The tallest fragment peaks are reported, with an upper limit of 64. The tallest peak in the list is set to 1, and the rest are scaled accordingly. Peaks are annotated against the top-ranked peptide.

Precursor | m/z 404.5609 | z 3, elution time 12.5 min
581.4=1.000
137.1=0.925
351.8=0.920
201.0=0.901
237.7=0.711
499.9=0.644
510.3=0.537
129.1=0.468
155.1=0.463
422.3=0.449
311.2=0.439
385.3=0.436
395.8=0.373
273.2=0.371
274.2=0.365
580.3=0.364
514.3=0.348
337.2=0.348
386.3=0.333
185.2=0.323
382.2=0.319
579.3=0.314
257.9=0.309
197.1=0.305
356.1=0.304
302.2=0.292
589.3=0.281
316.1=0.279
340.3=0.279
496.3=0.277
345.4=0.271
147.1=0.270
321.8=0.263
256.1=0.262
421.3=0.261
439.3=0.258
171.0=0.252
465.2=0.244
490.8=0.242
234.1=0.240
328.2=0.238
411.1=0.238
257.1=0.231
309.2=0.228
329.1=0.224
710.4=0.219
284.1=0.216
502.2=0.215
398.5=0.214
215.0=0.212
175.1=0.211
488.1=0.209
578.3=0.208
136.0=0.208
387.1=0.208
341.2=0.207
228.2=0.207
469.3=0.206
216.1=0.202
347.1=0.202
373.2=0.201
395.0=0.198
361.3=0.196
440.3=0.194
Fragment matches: y_6 = 581.4, y_1-H2O = 137.1, b_6^2 = 351.8, y_5 = 510.3, y_1 = 155.1, y_3 = 311.2, y_7^2 = 356.1, b_5^2 = 316.1, y_4-H2O = 421.3, y_4 = 439.3, y_7 = 710.4, b_4 = 502.2
Putative peptide: HK[+8.0142]EVEAAQGVK[+8.0142] (99%)
Elemental formula: C39[13C]12H86N12[15N]4O17 | Error: -2.6 ppm | Source protein: Eukaryotic translation initiation factor 5B (EIF5B, O60841) | Location: 922-932 | Organism: Homo sapiens | Observed mass: 1210.661 Da

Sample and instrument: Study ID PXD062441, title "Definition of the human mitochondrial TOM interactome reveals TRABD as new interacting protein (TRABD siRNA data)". Biological source: Homo sapiens. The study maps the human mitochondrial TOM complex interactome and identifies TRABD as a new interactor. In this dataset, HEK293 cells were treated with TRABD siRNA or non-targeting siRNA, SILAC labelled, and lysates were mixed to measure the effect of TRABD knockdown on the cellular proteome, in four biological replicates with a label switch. Conditions of this sample: strain: HEK293 Flp-In T-REx; material: whole cell lysate; medium: SILAC DMEM high glucose with 10% dialyzed FBS; time: 72 h after siRNA transfection; silac mix: TRABD siRNA versus non-targeting siRNA. Protease for the digest: trypsin. The instrument was Orbitrap Ascend, and the fragmentation method was HCD. Fragment masses are of low resolution, good to about 0.5 m/z.